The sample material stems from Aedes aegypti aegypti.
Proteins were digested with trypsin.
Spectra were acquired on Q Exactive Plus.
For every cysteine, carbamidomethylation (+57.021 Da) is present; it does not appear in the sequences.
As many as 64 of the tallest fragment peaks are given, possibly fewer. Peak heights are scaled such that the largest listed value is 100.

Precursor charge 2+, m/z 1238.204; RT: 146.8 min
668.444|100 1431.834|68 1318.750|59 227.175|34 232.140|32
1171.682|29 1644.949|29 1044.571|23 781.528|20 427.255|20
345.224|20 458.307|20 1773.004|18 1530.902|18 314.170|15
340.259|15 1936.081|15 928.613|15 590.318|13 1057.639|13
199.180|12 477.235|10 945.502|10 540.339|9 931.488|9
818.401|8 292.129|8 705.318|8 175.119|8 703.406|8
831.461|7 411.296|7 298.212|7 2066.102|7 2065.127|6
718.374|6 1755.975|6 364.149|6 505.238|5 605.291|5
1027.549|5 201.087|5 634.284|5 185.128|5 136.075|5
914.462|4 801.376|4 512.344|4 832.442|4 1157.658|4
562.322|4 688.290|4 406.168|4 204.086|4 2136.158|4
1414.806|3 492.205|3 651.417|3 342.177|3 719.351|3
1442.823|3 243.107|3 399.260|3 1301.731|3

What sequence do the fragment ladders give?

The neutral mass of the precursor (m/z 1238.204, 2+) is 2474.393 Da.

y ladder (C-terminus first), start = water + proton (19.018):
y1 175.119: +156.101 = R
y2 232.140: +57.021 = G
y3 345.224: +113.084 = L/I
y4 458.307: +113.083 = L/I
y6 668.444: +210.137 = a gap, perhaps L/I + P
y7 781.528: +113.084 = L/I
y9 1057.639: +276.111 = a gap, perhaps E + F
y10 1171.682: +114.043 = N
y11 1318.750: +147.068 = F
y12 1431.834: +113.084 = L/I
y13 1530.902: +99.068 = V
y14 1644.949: +114.047 = N
y15 1773.004: +128.055 = Q
y16 1936.081: +163.077 = Y
y18 2136.158: +200.077 = a gap, perhaps A + E
The gap from the last y ion to the whole peptide (MH+) is 339.24, which corresponds to a stretch that the mass alone does not identify

From a start of one proton (1.007), the b ions read from the N-terminal end:
b2 227.175: +226.168 = maybe L/I + L/I
b3 340.259: +113.084 = L/I
b4 411.296: +71.037 = A
b5 540.339: +129.043 = E
b6 703.406: +163.067 = Y
b7 831.461: +128.055 = Q
b8 945.502: +114.041 = N
b9 1044.571: +99.069 = V
b10 1157.658: +113.087 = L/I

Sequence with mass gaps: (226.168 Da)LAEYQNVLFN(276.111 Da)L(210.137 Da)LLGR. Each L may be isoleucine.

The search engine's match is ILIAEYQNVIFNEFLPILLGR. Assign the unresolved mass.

226.168 Da is IL, whose residues add up to 226.168.
276.111 Da is EF, whose residues add up to 276.111.
210.137 Da is PI, whose residues add up to 210.137.
Whole peptide: calculated 2474.394 Da, measured 2474.393.

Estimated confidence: 99%
Ion assignments: 136.075 is immonium Y, 175.119 is y1, 185.128 is internal-IA, 199.180 is a2, 201.087 is internal-AE, 227.175 is b2, 232.140 is y2, 243.107 is internal-QN, 292.129 is internal-YQ, 298.212 is internal-LIA, 314.170 is internal-IAE, 340.259 is b3, 342.177 is internal-QNV, 345.224 is y3, 364.149 is internal-AEY, 406.168 is internal-YQN, 411.296 is b4, 427.255 is internal-LIAE, 458.307 is y4, 477.235 is internal-IAEY, 492.205 is internal-AEYQ, 505.238 is internal-YQNV, 512.344 is a5, 540.339 is b5, 651.417 is y6-NH3, 668.444 is y6, 703.406 is b6, 781.528 is y7, 831.461 is b7, 945.502 is b8, 1027.549 is b9-NH3, 1044.571 is b9, 1057.639 is y9, 1157.658 is b10, 1171.682 is y10, 1301.731 is y11-NH3, 1318.750 is y11, 1414.806 is y12-NH3, 1431.834 is y12, 1530.902 is y13, 1644.949 is y14, 1755.975 is y15-NH3, 1773.004 is y15, 1936.081 is y16, 2136.158 is y18